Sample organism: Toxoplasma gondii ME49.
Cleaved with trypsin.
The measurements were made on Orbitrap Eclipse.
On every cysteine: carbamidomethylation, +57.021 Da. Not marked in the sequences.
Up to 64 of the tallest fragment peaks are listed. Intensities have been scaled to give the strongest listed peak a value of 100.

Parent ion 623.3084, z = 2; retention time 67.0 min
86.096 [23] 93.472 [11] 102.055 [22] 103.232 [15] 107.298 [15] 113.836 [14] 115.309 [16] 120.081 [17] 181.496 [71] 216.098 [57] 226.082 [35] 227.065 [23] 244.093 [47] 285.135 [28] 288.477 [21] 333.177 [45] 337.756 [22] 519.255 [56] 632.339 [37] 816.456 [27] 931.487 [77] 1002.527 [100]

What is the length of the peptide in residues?
Residues: 11.

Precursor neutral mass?
1244.602 Da, i.e. (m/z − 1.00728) × 2.

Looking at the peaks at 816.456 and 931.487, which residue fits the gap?
Subtraction gives 115.031, which matches the residue mass of aspartate (D) (115.027).

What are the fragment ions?
333.177 -> y3; 519.255 -> y4; 632.339 -> y5; 816.456 -> y7; 931.487 -> y8; 1002.527 -> y9; 244.093 -> b2; 226.082 -> b2-H2O; 227.065 -> b2-NH3; 216.098 -> a2; 86.096 -> imm. L/I; 102.055 -> imm. E

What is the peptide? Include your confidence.
NEADALLWGEK
Certainty: 99%